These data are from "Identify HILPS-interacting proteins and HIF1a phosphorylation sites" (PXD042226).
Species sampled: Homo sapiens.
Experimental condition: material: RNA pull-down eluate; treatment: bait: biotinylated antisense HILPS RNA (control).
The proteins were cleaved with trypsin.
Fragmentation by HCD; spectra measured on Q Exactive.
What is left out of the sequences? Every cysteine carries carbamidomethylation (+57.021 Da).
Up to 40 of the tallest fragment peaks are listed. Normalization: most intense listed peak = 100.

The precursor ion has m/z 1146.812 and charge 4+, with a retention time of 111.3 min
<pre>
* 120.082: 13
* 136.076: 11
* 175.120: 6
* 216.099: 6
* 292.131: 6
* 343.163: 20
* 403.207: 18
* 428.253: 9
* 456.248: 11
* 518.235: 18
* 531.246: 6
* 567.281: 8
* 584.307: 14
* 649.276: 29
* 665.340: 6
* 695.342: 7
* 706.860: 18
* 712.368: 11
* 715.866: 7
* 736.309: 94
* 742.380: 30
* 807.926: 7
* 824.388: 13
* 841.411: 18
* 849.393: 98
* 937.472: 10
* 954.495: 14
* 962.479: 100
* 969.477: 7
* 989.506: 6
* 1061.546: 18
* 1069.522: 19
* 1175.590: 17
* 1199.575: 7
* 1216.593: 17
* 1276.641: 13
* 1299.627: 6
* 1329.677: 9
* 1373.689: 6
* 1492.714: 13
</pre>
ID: none found